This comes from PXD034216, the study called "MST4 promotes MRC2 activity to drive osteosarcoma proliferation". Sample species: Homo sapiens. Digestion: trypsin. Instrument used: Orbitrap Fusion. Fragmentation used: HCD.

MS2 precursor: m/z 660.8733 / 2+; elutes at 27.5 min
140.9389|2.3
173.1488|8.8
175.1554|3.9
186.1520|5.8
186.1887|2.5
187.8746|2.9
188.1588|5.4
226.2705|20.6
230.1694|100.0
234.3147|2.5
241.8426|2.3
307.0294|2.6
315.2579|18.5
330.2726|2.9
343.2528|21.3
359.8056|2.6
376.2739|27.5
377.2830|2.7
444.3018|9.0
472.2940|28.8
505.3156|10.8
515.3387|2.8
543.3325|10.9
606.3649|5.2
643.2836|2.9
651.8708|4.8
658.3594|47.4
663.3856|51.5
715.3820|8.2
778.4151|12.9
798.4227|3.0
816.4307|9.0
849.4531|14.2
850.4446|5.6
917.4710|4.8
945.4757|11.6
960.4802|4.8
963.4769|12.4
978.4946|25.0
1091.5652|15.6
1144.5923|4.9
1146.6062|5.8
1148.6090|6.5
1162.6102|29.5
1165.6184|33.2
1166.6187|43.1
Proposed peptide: [TMT6plex]-LEADGTEK[TMT6plex]
Confidence: almost certain
Could also be: -
Molecular formula: C51[13C]8H99N11[15N]2O20; Backbone bonds with an ion: 7 of 7; Source protein: Exocyst complex component 2 (EXOC2, Q96KP1); Taxon: Homo sapiens; Measured neutral mass: 1319.732 Da; Order not shown by the fragments: none
Explained peaks: 230.1694 [tag ion], 663.3856 [y4], 658.3594 [b4], 472.2940 [b2], 376.2739 [y1], 978.4946 [y7], 343.2528 [b1], 315.2579 [a1], 849.4531 [y6], 778.4151 [y5], 945.4757 [b7], 543.3325 [b3], 505.3156 [y2], 444.3018 [a2], 816.4307 [b6], 715.3820 [b5], 606.3649 [y3], 917.4710 [a7], 960.4802 [y7-H2O], 651.8708 [parent-H2O++], 798.4227 [b6-H2O], 515.3387 [a3]